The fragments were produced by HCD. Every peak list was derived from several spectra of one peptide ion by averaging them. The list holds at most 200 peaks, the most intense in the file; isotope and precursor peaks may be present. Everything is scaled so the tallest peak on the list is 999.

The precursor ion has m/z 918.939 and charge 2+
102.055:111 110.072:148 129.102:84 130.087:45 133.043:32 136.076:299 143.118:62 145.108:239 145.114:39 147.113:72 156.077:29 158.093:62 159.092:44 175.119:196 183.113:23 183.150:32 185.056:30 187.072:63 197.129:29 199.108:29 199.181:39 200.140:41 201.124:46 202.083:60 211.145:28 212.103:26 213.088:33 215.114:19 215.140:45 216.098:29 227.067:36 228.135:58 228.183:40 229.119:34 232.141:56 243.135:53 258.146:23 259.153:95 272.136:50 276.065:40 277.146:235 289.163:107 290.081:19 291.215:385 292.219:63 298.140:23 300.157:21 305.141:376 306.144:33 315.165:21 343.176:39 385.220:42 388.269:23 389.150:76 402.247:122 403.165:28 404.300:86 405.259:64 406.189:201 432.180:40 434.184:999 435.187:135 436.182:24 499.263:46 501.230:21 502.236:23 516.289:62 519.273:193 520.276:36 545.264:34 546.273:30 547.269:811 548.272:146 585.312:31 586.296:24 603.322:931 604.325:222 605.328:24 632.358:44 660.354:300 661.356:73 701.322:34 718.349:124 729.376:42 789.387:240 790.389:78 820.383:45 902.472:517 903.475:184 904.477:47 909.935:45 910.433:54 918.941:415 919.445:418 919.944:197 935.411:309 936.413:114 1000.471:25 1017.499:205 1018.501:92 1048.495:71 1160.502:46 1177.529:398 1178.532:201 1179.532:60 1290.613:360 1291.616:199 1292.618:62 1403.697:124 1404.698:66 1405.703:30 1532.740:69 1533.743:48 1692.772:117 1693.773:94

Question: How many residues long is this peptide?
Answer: Residues: 15.

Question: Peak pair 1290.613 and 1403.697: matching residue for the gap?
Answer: The interval measures 113.084 and matches leucine or isoleucine (L/I), residue mass 113.084.

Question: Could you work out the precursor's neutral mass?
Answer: 1835.863 Da, i.e. (m/z − 1.00728) × 2.

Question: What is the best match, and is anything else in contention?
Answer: (itraq4)-C(cam)EILC(cam)DIADSNLGGR
Conf.: 99%

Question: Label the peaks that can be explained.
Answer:
102.055: immonium E
133.043: immonium C(cam)
145.108: cleaved tag
158.093: y1-NH3
175.119: y1
187.072: internal AD
200.140: internal NL-CO
201.124: internal DI-CO
202.083: internal SN
215.114: y2-NH3
215.140: internal EI-CO
228.135: internal NL
229.119: internal DI
232.141: y2
243.135: internal EI
272.136: y3-NH3
276.065: internal C(cam)D
277.146: a1
289.163: y3
300.157: internal DIA
305.141: b1
306.144: b1 iso1
315.165: internal SNL
385.220: y4-NH3
389.150: internal LC(cam)D
402.247: y4
406.189: a2
434.184: b2
435.187: b2 iso1
499.263: y5-NH3
502.236: internal ILC(cam)D
516.289: y5
519.273: a3
520.276: a3 iso1
547.269: b3
548.272: b3 iso1
585.312: y6-H2O
586.296: y6-NH3
603.322: y6
604.325: y6 iso1
605.328: y6 iso2
632.358: a4
660.354: b4
661.356: b4 iso1
701.322: y7-NH3
718.349: y7
789.387: y8
790.389: y8 iso1
820.383: b5
902.472: y9
903.475: y9 iso1
904.477: y9 iso2
909.935: p-H2O 2+
910.433: p-H2O 2+ iso1
918.941: p 2+
919.445: p 2+ iso1
919.944: p 2+ iso2
935.411: b6
936.413: b6 iso1
1000.471: y10-NH3
1017.499: y10
1018.501: y10 iso1
1048.495: b7
1160.502: y11-NH3
1177.529: y11
1178.532: y11 iso1
1179.532: y11 iso2
1290.613: y12
1291.616: y12 iso1
1292.618: y12 iso2
1403.697: y13
1404.698: y13 iso1
1405.703: y13 iso2
1532.740: y14
1533.743: y14 iso1